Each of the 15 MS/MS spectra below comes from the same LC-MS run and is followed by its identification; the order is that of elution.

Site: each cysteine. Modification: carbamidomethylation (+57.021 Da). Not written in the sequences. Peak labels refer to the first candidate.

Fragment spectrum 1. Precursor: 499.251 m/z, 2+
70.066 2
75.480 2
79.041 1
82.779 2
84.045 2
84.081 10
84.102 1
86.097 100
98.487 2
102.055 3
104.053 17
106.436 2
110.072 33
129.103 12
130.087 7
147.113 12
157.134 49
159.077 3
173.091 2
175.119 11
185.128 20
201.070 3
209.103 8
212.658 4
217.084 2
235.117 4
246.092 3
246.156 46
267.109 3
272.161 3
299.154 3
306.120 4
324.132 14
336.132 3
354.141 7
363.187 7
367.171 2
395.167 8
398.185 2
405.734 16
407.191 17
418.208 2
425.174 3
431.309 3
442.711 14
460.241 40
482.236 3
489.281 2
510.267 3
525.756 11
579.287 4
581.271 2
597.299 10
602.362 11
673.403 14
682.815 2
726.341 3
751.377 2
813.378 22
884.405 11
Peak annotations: imm P (70.066); imm E-H2O (84.045); imm K-NH3 (84.081); imm L/I (86.097); imm E (102.055); imm H (110.072); y1-H2O (129.103); y1-NH3 (130.087); y1 (147.113); a2 (157.134); internal AS (159.077); b2 (185.128); internal SE (217.084); internal HP (235.117); internal EH (267.109); b3 (272.161); y5 2+ (299.154); internal SEH-H2O (336.132); internal SEH (354.141); y3 (363.187); y7-H2O 2+ (398.185); y7 2+ (407.191); y8 2+ (442.711); y4 (460.241); y5-H2O (579.287); y5 (597.299); y6 (726.341); y7 (813.378); y8 (884.405)
Sequence: LASEHPSEK, probability 99%
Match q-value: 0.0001 | Order not fixed by the main ion series: S7-E8
Apparently also in the isolation window: GEHALKDAR, charge 2, m/z 498.76; its peaks: y1 (175.119); y2 (246.156); b3 (324.132); b4 (395.167); y4 (489.281); y5 (602.362); y6 (673.403); b7 (751.377)

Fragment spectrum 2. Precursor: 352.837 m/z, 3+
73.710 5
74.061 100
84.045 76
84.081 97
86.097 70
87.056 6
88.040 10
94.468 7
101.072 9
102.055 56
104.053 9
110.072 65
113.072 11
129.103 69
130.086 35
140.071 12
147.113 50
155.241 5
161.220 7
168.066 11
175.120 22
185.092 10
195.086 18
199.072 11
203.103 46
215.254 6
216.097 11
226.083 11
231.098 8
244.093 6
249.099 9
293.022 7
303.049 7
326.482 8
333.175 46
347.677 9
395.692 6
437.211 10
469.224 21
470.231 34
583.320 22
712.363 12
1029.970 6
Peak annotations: y1 2+ (74.061); imm E-H2O (84.045); imm K-NH3 (84.081); imm L/I (86.097); imm N (87.056); imm E (102.055); imm H (110.072); y1-H2O (129.103); y1-NH3 (130.086); y1 (147.113); internal HG (195.086); a2 (203.103); internal EN-CO (216.097); internal EN-H2O (226.083); b2 (231.098); internal EN (244.093); y3 (333.175); y6-H2O 2+ (347.677); y8-H2O 2+ (469.224); y4 (470.231); y5 (583.320); y6 (712.363)
Sequence: TENELHGEK, probability 99%
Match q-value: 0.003 | Order not fixed by the main ion series: T1-E2, G7-E8

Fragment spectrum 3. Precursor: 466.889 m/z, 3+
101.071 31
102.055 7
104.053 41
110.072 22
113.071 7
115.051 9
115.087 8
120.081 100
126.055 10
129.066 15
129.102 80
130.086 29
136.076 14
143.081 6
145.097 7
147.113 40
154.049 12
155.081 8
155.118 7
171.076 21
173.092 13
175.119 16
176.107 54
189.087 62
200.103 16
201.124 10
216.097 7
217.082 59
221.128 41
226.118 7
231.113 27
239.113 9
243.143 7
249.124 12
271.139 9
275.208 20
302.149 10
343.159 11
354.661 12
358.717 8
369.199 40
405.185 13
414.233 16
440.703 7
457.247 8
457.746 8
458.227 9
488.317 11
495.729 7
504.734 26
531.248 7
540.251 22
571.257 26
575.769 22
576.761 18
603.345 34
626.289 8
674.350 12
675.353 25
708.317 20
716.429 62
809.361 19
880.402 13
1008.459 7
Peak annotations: imm H (110.072); imm F (120.081); y1 (175.119); internal AAG (200.103); a2 (221.128); b2-H2O (231.113); b2 (249.124); internal AAGA (271.139); b3-H2O (302.149); y6 2+ (354.661); y3 (369.199); y7 2+ (405.185); y8 2+ (440.703); y10-H2O 2+ (495.729); y10 2+ (504.734); y11-H2O 2+ (531.248); y11 2+ (540.251); y5 (571.257); y12 2+ (575.769); y13 2+ (626.289); y6 (708.317); y7 (809.361); y8 (880.402); y10 (1008.459)
Sequence: FTAAGAATHSDHGR, probability 99%
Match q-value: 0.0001 | Order not fixed by the main ion series: G5-A6, S10-D11, H12-G13

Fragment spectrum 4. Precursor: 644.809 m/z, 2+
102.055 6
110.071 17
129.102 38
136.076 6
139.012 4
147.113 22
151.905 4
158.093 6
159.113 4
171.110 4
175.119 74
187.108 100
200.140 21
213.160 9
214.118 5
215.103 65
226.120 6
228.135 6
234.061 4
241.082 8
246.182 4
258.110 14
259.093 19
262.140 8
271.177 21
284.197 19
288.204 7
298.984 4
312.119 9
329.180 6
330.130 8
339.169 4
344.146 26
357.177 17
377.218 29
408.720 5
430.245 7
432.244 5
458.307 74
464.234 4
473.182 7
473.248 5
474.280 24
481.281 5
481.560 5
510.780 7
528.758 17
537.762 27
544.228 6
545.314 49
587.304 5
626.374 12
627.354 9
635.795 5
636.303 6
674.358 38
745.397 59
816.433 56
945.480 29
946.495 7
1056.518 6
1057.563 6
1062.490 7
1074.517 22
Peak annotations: imm E (102.055); y1-NH3 (158.093); y1 (175.119); a2 (187.108); b2 (215.103); internal EE-H2O (241.082); internal EAG (258.110); internal EE (259.093); internal EEA-H2O (312.119); internal EEA (330.130); b3 (344.146); y8 2+ (408.720); y9-H2O 2+ (464.234); b4 (473.182); y9 2+ (473.248); y4 (474.280); y10-H2O 2+ (528.758); y10 2+ (537.762); b5 (544.228); y5 (545.314); y11 2+ (587.304); p-NH3 2+ (636.303); y6 (674.358); y7 (745.397); y8 (816.433); y9 (945.480); y10-H2O (1056.518); y10 (1074.517)
Sequence: DVEEAAEAGNKR, probability 99%
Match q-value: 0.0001 | Order not fixed by the main ion series: G9-K11

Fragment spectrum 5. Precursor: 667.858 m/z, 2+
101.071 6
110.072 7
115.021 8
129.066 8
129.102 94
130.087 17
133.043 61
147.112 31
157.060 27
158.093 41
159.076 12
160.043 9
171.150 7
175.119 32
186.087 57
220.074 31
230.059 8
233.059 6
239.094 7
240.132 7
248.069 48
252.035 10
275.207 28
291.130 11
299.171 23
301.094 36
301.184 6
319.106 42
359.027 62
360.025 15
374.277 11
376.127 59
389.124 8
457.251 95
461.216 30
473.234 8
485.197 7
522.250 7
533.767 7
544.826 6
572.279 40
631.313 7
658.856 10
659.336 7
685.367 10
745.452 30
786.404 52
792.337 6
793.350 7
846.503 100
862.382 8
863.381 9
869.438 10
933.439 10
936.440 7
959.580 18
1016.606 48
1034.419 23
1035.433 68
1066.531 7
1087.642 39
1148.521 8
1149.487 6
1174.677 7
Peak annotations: internal AG-CO (101.071); internal AG (129.066); y1-H2O (129.102); y1-NH3 (130.087); a1 (133.043); y1 (147.112); internal SA (159.076); a2 (220.074); b2-H2O (230.059); b2 (248.069); y2 (275.207); b3-H2O (301.094); b3 (319.106); y3 (374.277); b4 (376.127); p-H2O 2+ (658.856); y7 (745.452); y8 (846.503); y9 (959.580); y10 (1016.606); y11 (1087.642); y12 (1174.677)
Sequence: CSAGITGTNVVKK, probability 99%
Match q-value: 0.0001 | Order not fixed by the main ion series: G7-V10

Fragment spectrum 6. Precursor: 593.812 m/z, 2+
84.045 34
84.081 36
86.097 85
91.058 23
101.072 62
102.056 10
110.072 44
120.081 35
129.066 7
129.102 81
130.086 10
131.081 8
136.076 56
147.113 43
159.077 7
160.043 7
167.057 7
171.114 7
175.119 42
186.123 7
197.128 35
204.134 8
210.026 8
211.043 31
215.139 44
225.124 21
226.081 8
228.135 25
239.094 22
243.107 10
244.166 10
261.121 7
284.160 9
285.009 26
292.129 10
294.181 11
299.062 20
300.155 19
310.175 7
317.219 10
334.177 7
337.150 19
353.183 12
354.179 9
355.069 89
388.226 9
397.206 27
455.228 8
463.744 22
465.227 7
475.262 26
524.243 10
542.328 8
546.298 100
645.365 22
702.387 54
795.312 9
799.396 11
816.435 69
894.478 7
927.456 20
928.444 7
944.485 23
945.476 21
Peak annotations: imm E-H2O (84.045); imm L/I (86.097); imm Q (101.072); a1 (102.056); y1 (175.119); a2 (215.139); b2-H2O (225.124); internal GVA (228.135); b3-H2O (353.183); y4 (388.226); y10-H2O 2+ (463.744); y5 (475.262); b5-H2O (524.243); y6 (546.298); y7 (645.365); y8 (702.387); b8 (799.396); y9 (816.435); y10-NH3 (927.456); y10 (944.485)
Sequence: ELQNGVASAAAR, probability 99%
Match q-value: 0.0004 | Order not fixed by the main ion series: E1-L2

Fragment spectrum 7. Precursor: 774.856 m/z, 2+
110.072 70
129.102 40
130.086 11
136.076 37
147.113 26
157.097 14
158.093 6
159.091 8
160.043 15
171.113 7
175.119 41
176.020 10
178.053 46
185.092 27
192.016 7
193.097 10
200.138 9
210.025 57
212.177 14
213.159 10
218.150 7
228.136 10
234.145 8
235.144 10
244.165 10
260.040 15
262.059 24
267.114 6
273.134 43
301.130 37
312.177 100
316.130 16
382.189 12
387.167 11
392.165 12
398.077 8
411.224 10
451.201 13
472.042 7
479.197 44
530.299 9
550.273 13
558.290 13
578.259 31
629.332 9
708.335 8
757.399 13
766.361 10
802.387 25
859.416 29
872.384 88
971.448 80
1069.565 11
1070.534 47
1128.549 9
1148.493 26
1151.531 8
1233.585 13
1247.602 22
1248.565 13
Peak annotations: imm H (110.072); internal VG-CO (129.102); imm Y (136.076); internal VG (157.097); y1-NH3 (158.093); y1 (175.119); y2 (312.177); b3 (316.130); a4 (451.201); b4 (479.197); b5 (578.259); y8 (872.384); y9 (971.448); y10 (1070.534); y11 (1233.585)
Sequence: APM[+15.9949]YVVGETTGDHR, probability 90%
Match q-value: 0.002 | Order not fixed by the main ion series: A1-M3, G7-D12

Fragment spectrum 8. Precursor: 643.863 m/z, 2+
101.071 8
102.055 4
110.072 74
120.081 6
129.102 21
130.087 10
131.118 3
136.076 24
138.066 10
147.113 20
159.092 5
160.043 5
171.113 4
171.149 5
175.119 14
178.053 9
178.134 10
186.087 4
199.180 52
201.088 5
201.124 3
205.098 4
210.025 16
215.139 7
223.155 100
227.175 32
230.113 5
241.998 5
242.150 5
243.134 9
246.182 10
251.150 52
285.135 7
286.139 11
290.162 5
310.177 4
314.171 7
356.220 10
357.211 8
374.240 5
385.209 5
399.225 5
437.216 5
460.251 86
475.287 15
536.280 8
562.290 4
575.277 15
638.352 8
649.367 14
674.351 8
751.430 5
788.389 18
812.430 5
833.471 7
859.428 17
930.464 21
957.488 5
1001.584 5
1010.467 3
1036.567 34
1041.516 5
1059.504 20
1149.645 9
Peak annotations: imm Q (101.071); imm E (102.055); imm H (110.072); y1-H2O (129.102); y1-NH3 (130.087); imm Y (136.076); y1 (147.113); internal IG (171.113); a2 (223.155); internal TQ (230.113); y2 (246.182); b2 (251.150); internal GEV (286.139); b3-H2O (290.162); y3-NH3 (357.211); y3 (374.240); internal IGEV (399.225); b4 (437.216); y4 (475.287); b5 (536.280); b10-NH3 2+ (562.290); y5 (638.352); b6 (649.367); y6 (751.430); b7 (812.430); y7-NH3 (833.471); y9 (1036.567); y10 (1149.645)
Sequence: HIGEVLYTQVK, probability 90%
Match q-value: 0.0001 | Order not fixed by the main ion series: G3-E4
Apparently also in the isolation window: ILEAANVDPSTR, charge 2, m/z 643.34; its peaks: y1 (175.119); b2 (227.175); b3 (356.220); y4 (460.251); y5 (575.277); y6 (674.351); y7 (788.389); y8 (859.428); y9 (930.464); y10 (1059.504)

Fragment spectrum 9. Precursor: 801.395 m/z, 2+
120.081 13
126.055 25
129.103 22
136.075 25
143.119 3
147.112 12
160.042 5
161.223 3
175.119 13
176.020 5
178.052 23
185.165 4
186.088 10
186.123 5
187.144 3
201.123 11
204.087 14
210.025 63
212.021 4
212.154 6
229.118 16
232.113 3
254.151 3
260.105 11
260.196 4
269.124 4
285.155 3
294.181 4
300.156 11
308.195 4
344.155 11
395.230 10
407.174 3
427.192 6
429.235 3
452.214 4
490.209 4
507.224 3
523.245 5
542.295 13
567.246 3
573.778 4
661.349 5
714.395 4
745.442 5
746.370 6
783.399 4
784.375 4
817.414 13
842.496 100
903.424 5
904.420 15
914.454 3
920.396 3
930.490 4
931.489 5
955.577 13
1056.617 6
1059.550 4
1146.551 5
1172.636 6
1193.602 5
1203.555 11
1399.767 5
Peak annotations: y1-H2O (129.103); y1 (147.112); a2 (201.123); b2 (229.118); y2 (260.196); b3 (300.156); y5-H2O (542.295); y10 2+ (573.778); y6 (661.349); y10 (1146.551); y11 (1203.555)
Sequence: VEAVGPCEVTADNIK, probability 90%
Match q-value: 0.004 | Order not fixed by the main ion series: V1-E2, P6-V9, T10-N13

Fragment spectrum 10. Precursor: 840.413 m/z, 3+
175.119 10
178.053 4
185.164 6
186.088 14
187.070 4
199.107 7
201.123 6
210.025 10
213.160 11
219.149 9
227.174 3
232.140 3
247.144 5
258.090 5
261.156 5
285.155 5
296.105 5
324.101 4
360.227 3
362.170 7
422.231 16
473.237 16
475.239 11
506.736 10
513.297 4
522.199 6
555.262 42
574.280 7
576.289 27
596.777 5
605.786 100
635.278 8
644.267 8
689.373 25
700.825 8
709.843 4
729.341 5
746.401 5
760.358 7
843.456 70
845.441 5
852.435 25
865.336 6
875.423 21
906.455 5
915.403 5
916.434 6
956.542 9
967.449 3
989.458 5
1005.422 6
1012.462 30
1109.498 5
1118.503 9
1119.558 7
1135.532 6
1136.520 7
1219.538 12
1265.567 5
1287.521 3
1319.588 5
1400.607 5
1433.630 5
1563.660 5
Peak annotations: y9 2+ (422.231); b11-H2O 2+ (635.278); b11 2+ (644.267); b12 2+ (700.825); b6 (729.341); y8 (746.401); y9 (843.456); b8 (915.403); y10 (956.542); y21-NH3 2+ (1109.498); b11 (1287.521); b12 (1400.607); b13 (1563.660)
Sequence: QREESVGEEENLYIPPSSSLAGK, probability 90%
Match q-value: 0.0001 | Order not fixed by the main ion series: Q1-V6, G7-E8, E9-N11, P16-K23

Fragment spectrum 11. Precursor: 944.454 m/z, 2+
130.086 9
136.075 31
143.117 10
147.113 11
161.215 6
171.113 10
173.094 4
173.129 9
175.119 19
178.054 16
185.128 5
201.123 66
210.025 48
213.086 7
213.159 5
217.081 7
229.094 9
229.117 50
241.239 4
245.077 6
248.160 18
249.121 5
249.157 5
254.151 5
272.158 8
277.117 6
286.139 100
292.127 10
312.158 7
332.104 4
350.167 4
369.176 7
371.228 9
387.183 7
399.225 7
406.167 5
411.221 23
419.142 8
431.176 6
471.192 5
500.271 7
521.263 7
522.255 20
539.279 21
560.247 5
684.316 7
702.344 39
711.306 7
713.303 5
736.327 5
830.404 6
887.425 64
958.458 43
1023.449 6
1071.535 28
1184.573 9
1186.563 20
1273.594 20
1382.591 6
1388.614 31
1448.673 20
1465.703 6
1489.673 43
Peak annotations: y1-NH3 (130.086); imm Y (136.075); internal IG-CO (143.117); y1 (147.113); internal IG (171.113); internal LA (185.128); a2 (201.123); internal TD (217.081); b2 (229.117); y2 (248.160); internal GLT-H2O (254.151); internal GLT (272.158); b3 (286.139); internal QY (292.127); a4 (371.228); b4 (399.225); y3 (411.221); internal TDSD (419.142); internal DSDL (431.176); b5 (500.271); y4-H2O (521.263); y4-NH3 (522.255); y4 (539.279); b7-H2O (684.316); y13-H2O 2+ (736.327); y6 (830.404); y7 (887.425); y8 (958.458); y9 (1071.535); b12 (1186.563); y11 (1273.594); y12 (1388.614); y13 (1489.673)
Sequence: DIGLTDSDLAGQYQYTK, probability 99%
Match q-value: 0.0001 | Order not fixed by the main ion series: D1-I2, S7-D8

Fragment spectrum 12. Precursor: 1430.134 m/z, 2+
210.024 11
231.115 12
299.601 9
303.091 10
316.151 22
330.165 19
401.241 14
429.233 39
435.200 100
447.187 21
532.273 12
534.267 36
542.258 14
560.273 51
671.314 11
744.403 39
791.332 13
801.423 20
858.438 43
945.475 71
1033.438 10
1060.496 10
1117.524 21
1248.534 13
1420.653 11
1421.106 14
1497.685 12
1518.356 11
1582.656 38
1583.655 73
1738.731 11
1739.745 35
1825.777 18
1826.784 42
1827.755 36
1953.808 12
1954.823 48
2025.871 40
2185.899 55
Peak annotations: b3 (316.151); y3 (435.200); y4 (534.267); y6 (744.403); y7 (801.423); y8 (858.438); y9 (945.475); y10 (1060.496); y11 (1117.524); p-H2O 2+ (1421.106); y15 (1582.656); y17 (1738.731); y18 (1825.777)
Sequence: VTDVM[+15.9949]ICAGASGVSSCMGDSGGPLVCQK, probability 90%
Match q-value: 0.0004 | Order not fixed by the main ion series: V1-D3, V4-A10, G12-V13, S14-M17, P23-L24, C26-K28

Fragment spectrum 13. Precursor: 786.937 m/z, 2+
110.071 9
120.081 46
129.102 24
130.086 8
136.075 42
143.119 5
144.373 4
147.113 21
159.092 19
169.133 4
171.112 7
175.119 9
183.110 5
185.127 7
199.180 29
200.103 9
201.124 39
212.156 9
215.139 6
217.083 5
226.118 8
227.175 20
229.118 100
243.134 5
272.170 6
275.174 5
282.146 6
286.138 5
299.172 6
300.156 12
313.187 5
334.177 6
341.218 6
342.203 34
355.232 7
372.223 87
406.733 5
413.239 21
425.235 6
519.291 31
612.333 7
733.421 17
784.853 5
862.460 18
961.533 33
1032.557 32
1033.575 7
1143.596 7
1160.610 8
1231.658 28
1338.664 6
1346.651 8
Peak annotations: imm F (120.081); y1-H2O (129.102); y1-NH3 (130.086); internal AV-CO (143.119); y1 (147.113); internal AV (171.112); internal IA (185.127); internal AQ (200.103); a2 (201.124); internal TL (215.139); internal PGA (226.118); b2 (229.118); internal EI (243.134); y3 (275.174); internal AVE-H2O (282.146); internal QAV (299.172); internal AVE (300.156); internal IAQ (313.187); b3 (342.203); y4 (372.223); b4 (413.239); y5 (519.291); b6 (612.333); y7 (733.421); y8 (862.460); y9 (961.533); y11-NH3 (1143.596); y12 (1231.658)
Sequence: VEIAQAVETLFPGAK, probability 99%
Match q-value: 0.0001 | Order not fixed by the main ion series: V1-E2, Q5-A6, T9-L10, G13-A14

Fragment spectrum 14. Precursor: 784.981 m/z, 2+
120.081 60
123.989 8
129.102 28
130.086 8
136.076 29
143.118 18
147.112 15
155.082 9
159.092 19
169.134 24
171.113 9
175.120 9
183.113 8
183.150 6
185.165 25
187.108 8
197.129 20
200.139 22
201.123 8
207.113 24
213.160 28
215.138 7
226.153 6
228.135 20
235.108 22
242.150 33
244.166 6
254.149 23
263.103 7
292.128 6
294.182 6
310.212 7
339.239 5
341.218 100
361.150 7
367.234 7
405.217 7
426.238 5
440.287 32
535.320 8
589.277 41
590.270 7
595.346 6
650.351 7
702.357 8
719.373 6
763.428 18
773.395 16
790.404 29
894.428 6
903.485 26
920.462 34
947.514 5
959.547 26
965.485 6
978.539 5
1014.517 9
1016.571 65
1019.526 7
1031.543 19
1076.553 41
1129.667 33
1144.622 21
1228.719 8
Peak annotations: imm F (120.081); y1-H2O (129.102); y1-NH3 (130.086); y1 (147.112); a2 (185.165); b2 (213.160); internal GPV (254.149); y2 (294.182); internal PVL (310.212); b3 (341.218); internal VIGP (367.234); y3-NH3 (405.217); b4 (440.287); y4 (535.320); y5 (650.351); y6 (763.428); y8 (959.547); y9 (1016.571); y10 (1129.667); y11 (1228.719)
Sequence: VIQVIGPVLDIQFK, probability 90%
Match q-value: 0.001 | Order not fixed by the main ion series: V1-I2, P7-V8, I11-Q12
Apparently also in the isolation window: SFGSIGVFAIPEMGR, charge 2, m/z 784.40; its peaks: y1 (175.120); b2 (235.108); b3 (292.128); y5 (589.277); y6 (702.357); y7 (773.395); y8 (920.462); y9 (1019.526); y10 (1076.553)

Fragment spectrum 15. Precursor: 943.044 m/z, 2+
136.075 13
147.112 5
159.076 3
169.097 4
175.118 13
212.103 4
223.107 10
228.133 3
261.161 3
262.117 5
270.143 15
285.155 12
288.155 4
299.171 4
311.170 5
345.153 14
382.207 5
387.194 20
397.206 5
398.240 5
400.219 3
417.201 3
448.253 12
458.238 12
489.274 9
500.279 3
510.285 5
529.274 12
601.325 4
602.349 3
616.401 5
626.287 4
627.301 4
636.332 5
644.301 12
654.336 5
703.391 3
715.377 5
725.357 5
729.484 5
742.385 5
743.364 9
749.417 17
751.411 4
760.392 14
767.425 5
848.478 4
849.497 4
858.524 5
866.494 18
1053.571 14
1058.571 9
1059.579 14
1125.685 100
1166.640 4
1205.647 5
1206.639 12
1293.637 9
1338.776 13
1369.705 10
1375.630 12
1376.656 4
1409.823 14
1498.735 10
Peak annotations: y1 (147.112); b3 (262.117); internal ANV (285.155); internal LAN (299.171); internal NVP (311.170); b4-H2O (345.153); internal ANVP (382.207); internal PAVE (397.206); internal LANV (398.240); internal TLAN (400.219); b5-H2O (458.238); b6-H2O (529.274); y6 (616.401); b7-NH3 (644.301); y7 (729.484); b8-H2O (742.385); b8-NH3 (743.364); b8 (760.392); y8 (858.524); y11 (1125.685); y13 (1338.776); y14 (1409.823)
Sequence: FGGTLANVPAVELGSIVIK, probability 90%
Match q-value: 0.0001 | Order not fixed by the main ion series: F1-G3, T4-L5, N7-V8, P9-V11, G14-I18

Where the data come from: The sample: organism: human gut metagenome; material: feces; clinical group: healthy; extract: protein fraction from sequential DNA/RNA/protein extraction, in-gel tryptic digest. Digested with trypsin. The instrument in this experiment was Q Exactive HF.